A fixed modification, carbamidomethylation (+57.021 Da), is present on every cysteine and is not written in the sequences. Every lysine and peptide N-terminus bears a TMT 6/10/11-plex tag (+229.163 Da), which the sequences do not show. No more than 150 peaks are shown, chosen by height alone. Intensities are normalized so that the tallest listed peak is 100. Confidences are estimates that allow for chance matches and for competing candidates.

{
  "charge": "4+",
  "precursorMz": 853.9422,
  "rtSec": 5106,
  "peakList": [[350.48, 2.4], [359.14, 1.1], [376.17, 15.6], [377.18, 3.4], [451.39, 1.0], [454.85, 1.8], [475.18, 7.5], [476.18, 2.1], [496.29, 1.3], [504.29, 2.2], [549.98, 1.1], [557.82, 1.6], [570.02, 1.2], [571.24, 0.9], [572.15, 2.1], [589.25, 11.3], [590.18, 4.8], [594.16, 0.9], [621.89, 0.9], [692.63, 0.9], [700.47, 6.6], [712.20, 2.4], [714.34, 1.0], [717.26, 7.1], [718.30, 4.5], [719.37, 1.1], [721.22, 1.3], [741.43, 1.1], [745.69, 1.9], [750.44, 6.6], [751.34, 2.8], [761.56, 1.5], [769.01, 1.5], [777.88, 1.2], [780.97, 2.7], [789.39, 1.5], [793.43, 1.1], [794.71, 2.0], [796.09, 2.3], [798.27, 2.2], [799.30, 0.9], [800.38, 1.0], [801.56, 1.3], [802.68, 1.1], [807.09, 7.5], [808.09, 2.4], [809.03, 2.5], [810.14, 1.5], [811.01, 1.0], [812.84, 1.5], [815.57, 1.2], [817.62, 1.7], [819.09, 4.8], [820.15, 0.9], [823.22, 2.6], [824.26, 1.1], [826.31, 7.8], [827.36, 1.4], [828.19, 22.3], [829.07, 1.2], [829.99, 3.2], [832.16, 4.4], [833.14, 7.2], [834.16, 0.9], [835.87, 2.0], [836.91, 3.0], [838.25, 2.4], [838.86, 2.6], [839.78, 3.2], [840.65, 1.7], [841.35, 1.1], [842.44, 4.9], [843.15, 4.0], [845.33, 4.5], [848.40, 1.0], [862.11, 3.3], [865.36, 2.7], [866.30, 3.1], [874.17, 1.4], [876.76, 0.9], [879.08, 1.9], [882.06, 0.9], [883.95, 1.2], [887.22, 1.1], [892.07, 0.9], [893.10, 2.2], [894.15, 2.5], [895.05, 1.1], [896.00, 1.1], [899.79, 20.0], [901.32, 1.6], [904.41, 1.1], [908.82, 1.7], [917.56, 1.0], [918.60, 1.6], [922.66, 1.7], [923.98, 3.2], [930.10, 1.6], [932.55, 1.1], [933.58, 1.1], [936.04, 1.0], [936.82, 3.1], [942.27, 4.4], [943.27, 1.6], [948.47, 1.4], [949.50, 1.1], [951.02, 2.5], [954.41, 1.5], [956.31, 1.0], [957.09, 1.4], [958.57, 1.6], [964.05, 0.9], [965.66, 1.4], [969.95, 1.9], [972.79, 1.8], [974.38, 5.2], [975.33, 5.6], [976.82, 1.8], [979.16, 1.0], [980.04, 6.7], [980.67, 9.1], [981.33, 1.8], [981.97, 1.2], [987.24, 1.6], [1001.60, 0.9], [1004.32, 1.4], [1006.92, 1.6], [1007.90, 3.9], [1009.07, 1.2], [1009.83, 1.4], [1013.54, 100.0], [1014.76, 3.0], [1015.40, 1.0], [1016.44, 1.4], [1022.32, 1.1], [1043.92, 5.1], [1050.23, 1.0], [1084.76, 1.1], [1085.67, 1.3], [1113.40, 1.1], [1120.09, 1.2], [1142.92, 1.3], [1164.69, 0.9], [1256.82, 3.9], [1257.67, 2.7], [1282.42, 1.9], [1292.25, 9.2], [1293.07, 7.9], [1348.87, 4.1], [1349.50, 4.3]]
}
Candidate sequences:
1. NLLEVSEVEQELACQNDHSSALQNVK | almost certain, 99%
Mods: only the fixed ones | Calculated monoisotopic mass: 3411.7346 Da | Share of listed intensity explained: 18% | Bond coverage: 7 of 25 | Protein match: Vacuolar protein sorting-associated protein 45 (Vps45, P97390) | Residues: 346-371 | Organism: Mus musculus | Precursor neutral mass: 3411.740 Da | Stretches of unproven order: N1-V5, S6-A13, C14-A21
Ions assigned: [(376.17, "y1"), (377.18, "y1 iso1"), (475.18, "y2"), (476.18, "y2 iso1"), (589.25, "y3"), (590.18, "y3 iso1"), (717.26, "y4"), (798.27, "b5"), (799.30, "b5 iso1"), (842.44, "b13 2+"), (865.36, "y13 2+"), (899.79, "y22-NH3 3+ or y22-H2O 3+"), (1292.25, "b21 2+")]

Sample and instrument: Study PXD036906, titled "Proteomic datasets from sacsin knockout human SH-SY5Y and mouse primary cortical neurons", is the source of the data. The sample was sourced from Mus musculus. For digestion, trypsin was used. Fragmentation was carried out by CID. Fragment masses are of low resolution, good to about 0.5 m/z.